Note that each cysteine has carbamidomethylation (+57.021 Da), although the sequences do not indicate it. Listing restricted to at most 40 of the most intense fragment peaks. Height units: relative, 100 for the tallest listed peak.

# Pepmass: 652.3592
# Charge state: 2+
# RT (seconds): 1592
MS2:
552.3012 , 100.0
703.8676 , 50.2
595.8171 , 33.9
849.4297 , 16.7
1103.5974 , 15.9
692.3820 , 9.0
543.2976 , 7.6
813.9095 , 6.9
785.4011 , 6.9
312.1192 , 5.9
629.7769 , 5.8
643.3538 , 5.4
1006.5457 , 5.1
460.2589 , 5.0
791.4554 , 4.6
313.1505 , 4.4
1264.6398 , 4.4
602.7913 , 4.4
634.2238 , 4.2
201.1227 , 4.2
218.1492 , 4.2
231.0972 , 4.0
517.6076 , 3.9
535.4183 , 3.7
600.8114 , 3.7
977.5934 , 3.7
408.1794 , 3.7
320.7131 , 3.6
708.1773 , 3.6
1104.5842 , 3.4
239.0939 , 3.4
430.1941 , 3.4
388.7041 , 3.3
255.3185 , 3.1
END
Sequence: ISPSQVGRGGFAK (99%)
Modifications: none
Chemical formula: C57H94N18O17
Precursor mass error: -0.4 ppm
Share of listed intensity explained: 57%
Backbone bonds with an ion: 7 of 12
Organism: Chaetomium thermophilum
Precursor neutral mass: 1302.704 Da
Order not fixed by the main ion series: G7-F11, A12-K13
Fragment ions: y2 (218.1492), y7 (692.3820), y8 (791.4554), y9^2 (460.2589), y10 (1006.5457), y11 (1103.5974), y11^2 (552.3012), y12^2 (595.8171), b2 (201.1227), y11-18^2 (543.2976), p-18^2 (643.3538), int PSQ (313.1505)

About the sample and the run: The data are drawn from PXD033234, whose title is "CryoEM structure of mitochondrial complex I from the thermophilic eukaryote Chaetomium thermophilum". The material is from Thermochaetoides thermophila. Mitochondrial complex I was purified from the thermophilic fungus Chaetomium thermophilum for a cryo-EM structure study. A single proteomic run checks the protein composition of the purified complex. Conditions of this sample: material: purified mitochondrial complex I. Enzyme: trypsin. MS instrument: Orbitrap Fusion Lumos | fragmentation: HCD.